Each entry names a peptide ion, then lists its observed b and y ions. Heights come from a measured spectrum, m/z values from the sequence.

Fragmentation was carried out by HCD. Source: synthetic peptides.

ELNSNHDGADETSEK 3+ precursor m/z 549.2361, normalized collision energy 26
147.113	30	y1
232.621	10	y4++
243.134	60	b2
354.656	70	y6++
363.187	70	y3
390.175	20	y7++
464.235	190	y4
544.728	110	y10++
593.278	140	y5
601.750	250	y11++
645.266	599	y12++
685.776	20	b13++
702.287	999	y13++
708.305	300	y6
758.829	60	y14++
779.342	40	y7
836.363	50	y8
951.390	40	y9

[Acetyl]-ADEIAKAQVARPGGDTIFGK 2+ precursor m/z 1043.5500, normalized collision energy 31
147.113	60	y1
204.134	130	y2
229.082	170	b2
351.203	330	y3
358.124	999	b3
464.287	50	y4
471.209	589	b4
542.246	210	b5
565.334	170	y5
708.883	40	y14++
741.378	190	b7
761.386	80	b15++
772.931	200	y15++
808.449	210	y16++
811.910	100	b16++
864.991	120	y17++
868.452	170	b17++
869.436	100	b8
891.457	350	y9
929.513	150	y18++
941.987	100	b18++
968.505	70	b9
970.497	50	b19++
1039.542	50	b10
1047.558	140	y10
1118.595	210	y11
1195.643	340	b11
1217.664	200	y12
1345.722	260	y13
1416.759	420	y14
1521.766	130	b15
1544.854	140	y15
1615.891	160	y16
1735.897	50	b17

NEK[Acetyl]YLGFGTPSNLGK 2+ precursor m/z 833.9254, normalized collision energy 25
147.113	30	y1
204.134	160	y2
244.093	60	b2
317.218	60	y3
414.198	839	b3
431.261	30	y4
518.293	20	y5
577.262	440	b4
615.346	559	y6
627.330	10	y12++
690.346	220	b5
712.383	160	y13++
716.394	120	y7
747.367	90	b6
773.415	500	y8
776.904	20	y14++
894.436	110	b7
920.484	250	y9
951.457	30	b8
977.505	999	y10
1052.505	80	b9
1090.589	549	y11
1253.652	490	y12
1423.758	70	y13
1463.717	40	b13